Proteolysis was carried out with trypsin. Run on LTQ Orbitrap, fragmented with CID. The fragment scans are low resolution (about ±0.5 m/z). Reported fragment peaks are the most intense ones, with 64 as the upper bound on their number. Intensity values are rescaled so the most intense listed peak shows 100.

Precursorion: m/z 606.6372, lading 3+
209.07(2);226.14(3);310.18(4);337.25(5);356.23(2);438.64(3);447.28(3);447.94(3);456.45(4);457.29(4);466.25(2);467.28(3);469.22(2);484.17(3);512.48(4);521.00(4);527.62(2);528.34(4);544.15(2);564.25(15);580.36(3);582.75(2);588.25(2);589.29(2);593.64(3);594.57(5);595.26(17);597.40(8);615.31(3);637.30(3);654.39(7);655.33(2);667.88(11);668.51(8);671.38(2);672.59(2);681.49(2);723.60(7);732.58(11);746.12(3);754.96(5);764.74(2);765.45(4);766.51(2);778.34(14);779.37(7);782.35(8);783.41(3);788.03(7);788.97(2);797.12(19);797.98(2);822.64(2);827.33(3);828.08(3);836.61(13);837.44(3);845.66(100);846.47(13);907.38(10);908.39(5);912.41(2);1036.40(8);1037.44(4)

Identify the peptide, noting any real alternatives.
  KPEEIGKEEYSAFYK (high, 99%)

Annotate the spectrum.
  310.18 y2
  457.29 y3
  528.34 y4
  615.31 y5
  778.34 y6
  907.38 y7
  1036.40 y8
  667.88 y11++
  732.58 y12++
  797.12 y13++
  845.66 y14++
  564.25 y14+++
  226.14 b2
  484.17 b4
  654.39 b6
  782.35 b7
  681.49 b12++
  754.96 b13++
  209.07 b2-NH3
  337.25 b3-H2O
  466.25 b4-H2O
  836.61 b14++ or y14-H2O++
  655.33 b6 13C
  779.37 y6 13C
  783.41 b7 13C
  908.39 y7 13C
  1037.44 y8 13C